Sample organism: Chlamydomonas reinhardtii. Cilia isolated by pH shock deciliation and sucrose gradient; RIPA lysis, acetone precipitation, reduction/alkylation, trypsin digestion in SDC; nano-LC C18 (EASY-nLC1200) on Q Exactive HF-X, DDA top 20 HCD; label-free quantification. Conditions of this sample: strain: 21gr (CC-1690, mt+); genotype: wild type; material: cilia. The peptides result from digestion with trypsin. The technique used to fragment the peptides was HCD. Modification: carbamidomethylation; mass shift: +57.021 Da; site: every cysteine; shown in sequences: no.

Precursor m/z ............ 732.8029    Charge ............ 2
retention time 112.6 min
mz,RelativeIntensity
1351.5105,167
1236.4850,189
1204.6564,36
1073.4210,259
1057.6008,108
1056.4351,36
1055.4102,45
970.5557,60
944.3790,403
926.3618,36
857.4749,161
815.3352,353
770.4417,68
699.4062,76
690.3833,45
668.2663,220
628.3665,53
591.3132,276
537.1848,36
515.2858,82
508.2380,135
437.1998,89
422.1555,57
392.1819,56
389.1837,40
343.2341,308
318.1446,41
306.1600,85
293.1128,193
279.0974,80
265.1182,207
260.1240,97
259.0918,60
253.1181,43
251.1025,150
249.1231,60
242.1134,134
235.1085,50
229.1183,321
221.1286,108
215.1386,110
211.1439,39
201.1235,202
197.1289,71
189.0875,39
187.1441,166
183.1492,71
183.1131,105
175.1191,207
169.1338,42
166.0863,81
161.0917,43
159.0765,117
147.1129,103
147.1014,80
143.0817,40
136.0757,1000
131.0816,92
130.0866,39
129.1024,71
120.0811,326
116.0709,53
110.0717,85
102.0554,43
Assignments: 175.1191 = y1 +R, 306.1600 = y2 +M, 437.1998 = y3 +M, 508.2380 = y4 +A, 668.2663 = y5 +C, 815.3352 = y6 +F, 944.3790 = y7 +E, 1073.4210 = y8 +E, 1236.4850 = y9 +Y, 1351.5105 = y10 +D, 229.1183 = b2 +ID, 392.1819 = b3 +Y, 926.3618 = y7-H2O, 1055.4102 = y8-H2O, 201.1235 = a2, 251.1025 = int(DY-CO), 259.0918 = int(EE), 265.1182 = int(YE-CO), 279.0974 = int(DY), 293.1128 = int(YE), 422.1555 = int(YEE), 537.1848 = int(DYEE), 102.0554 = Imm-E, 120.0811 = Imm-F, 136.0757 = Imm-Y
Potential peptides:
#1 IDYEEFCAMMR (0.99)
Molecular formula: C62H93N15O20S3; Calculated monoisotopic mass: 1463.5883 Da; Error: +2.0 ppm; Explained intensity: 60%; Backbone bonds with an ion: 10 of 10; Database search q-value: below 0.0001; Protein: Calcium-dependent protein kinase (CHLRE_19g750597v5, A0A2K3CND8); Residues: 460-470; Species: Chlamydomonas reinhardtii; Neutral mass: 1463.591 Da
Probable second peptide in the scan: SATFSLSAALGDPVK/2 at m/z 732.40, with 147.1129 = y1, 159.0765 = b2, 260.1240 = b3, 343.2341 = y3, 515.2858 = y5, 628.3665 = y6, 699.4062 = y7, 770.4417 = y8, 857.4749 = y9, 970.5557 = y10, 1204.6564 = y12